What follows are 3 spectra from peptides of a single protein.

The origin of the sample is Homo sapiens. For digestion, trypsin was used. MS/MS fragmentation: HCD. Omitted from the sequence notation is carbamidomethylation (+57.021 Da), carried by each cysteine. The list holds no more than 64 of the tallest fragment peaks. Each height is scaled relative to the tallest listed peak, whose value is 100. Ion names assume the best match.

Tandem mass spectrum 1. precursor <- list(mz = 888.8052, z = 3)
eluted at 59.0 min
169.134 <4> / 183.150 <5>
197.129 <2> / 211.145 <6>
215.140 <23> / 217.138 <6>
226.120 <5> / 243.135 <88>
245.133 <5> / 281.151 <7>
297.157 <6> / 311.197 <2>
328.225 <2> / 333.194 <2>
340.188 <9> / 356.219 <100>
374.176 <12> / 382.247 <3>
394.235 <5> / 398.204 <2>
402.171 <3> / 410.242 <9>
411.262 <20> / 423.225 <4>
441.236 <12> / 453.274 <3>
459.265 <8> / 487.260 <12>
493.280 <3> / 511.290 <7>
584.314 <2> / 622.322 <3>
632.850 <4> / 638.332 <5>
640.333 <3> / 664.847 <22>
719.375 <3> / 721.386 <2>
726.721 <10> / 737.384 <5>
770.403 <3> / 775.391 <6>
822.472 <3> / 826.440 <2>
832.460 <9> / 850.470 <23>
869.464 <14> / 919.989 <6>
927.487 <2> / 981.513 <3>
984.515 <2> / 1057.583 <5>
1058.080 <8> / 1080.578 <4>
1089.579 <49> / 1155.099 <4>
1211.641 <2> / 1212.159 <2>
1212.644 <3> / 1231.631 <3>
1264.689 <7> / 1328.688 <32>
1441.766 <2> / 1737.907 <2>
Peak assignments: y2 +WK = 333.19, y5 +GTF = 638.33, y6 +H = 775.39, y10 = 1231.63, y11 +P = 1328.69, y11^2+ = 664.85, y12 +L = 1441.77, y12^2+ = 721.39, y15 +PQA = 1737.91, y15^2+ = 869.46, y16^2+ +T = 919.99, y17^2+ +E = 984.52, y19^2+ +PL = 1089.58, y20^2+ +M = 1155.10, y20^3+ = 770.40, y21^2+ +L = 1211.64, b2 +LE = 243.14, b3 +L = 356.22, b4 +M = 487.26, b5 +P = 584.31, b7 +LE = 826.44, b8 +T = 927.49, y11-64 = 1264.69, y11-64^2+ = 632.85, y19-64^2+ = 1057.58, y19-18^2+ = 1080.58, a2 = 215.14, a3 = 328.23, a4 = 459.27, int(PL-28) = 183.15, int(PL) = 211.15, int(LM-28) = 217.14, int(PQ) = 226.12, int(LM) = 245.13, int(PQA) = 297.16, int(PLE) = 340.19, int(ELM) = 374.18, int(TPQA) = 398.20, int(PQAL) = 410.24, int(PLET) = 441.24, y19-64^2+ M+1 = 1058.08
Matches: {"LELMPLETPQALPPM[+15.9949]LVHGTFWK": 0.99}

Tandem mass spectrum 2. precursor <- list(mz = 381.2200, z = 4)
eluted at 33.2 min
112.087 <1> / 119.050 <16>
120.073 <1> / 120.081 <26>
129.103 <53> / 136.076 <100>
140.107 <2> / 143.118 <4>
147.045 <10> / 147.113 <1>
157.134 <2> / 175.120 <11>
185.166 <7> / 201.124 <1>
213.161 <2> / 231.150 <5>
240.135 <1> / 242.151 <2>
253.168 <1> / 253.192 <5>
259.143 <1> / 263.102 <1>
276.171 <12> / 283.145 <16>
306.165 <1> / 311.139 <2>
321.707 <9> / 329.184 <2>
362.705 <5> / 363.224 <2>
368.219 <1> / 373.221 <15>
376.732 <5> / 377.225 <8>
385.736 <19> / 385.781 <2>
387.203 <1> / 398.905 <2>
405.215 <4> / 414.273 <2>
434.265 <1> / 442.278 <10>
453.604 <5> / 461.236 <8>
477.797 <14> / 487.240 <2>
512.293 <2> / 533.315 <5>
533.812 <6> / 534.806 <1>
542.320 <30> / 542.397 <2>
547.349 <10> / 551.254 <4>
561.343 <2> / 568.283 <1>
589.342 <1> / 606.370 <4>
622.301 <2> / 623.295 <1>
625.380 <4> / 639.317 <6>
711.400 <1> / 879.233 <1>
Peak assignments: y1 +R = 175.12, y2 +T = 276.17, y3 +P = 373.22, y5^2+ +LR = 321.71, y6^2+ +Q = 385.74, y7^2+ +L = 442.28, y8^2+ +A = 477.80, y9^2+ +E = 542.32, y10^2+ +K = 606.37, y11^3+ +F = 453.60, b2 +YF = 311.14, b4 +KE = 568.28, b5 +A = 639.32, y2-17 = 259.14, y4-17 = 512.29, y5-17 = 625.38, y6-18^2+ = 376.73, y6-17^2+ = 377.23, y9-18^2+ = 533.32, b4-17 = 551.25, a2 = 283.15, int(LQ) = 242.15, int(KEA) = 329.18, int(FKE-18) = 387.20, int(FKE) = 405.22, Imm-R-17 = 112.09, Imm-F = 120.08, Imm-Y = 136.08
Matches: {"YFKEALQLRPTR": 0.99}

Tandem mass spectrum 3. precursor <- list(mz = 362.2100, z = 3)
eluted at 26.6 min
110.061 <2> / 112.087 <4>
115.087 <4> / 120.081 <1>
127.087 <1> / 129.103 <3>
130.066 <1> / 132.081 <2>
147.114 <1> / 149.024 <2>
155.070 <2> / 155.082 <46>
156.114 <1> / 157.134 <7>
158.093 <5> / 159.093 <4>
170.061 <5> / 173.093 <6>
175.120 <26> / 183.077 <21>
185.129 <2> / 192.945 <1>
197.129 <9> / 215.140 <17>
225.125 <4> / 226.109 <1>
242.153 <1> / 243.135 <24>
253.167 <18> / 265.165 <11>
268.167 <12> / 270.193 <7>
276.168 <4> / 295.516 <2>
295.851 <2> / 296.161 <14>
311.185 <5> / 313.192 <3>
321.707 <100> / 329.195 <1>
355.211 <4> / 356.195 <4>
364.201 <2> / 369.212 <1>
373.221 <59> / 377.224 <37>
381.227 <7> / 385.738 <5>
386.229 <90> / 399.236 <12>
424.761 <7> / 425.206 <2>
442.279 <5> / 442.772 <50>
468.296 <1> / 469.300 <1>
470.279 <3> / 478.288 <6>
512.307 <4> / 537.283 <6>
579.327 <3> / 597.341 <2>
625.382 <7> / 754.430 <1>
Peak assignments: y1 +R = 175.12, y2 +T = 276.17, y3 +P = 373.22, y4^2+ +R = 265.17, y5^2+ +L = 321.71, y6^2+ +Q[+0.9840] = 386.23, y7^2+ +L = 442.77, y7^3+ = 295.52, y8^2+ +A = 478.29, y1-17 = 158.09, y3-18 = 355.21, y3-17 = 356.20, y5-17 = 625.38, y5-17^2+ = 313.19, y6-17 = 754.43, y6-18^2+ = 377.22, b2-18 = 183.08, b3-18 = 296.16, b4-18 = 425.21, a2 = 173.09, int(AL-28) = 157.13, int(AL) = 185.13, int(LQ[+0.9840]-28) = 215.14, int(LQ[+0.9840]) = 243.14, int(LR) = 270.19, int(Q[+0.9840]LR) = 399.24, int(LRPT) = 468.30, Imm-R-17 = 112.09
Matches: {"EALQ[+0.9840]LRPTR": 0.99}

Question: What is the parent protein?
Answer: tRNA 2'-phosphotransferase 1 (TRPT1, Q86TN4).

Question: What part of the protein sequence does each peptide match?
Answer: LELMPLETPQALPPMLVHGTFWK (113-135), YFKEALQLRPTR (213-224), EALQLRPTR (216-224).

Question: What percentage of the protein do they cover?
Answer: covered=35; length=253 residues; coverage=14%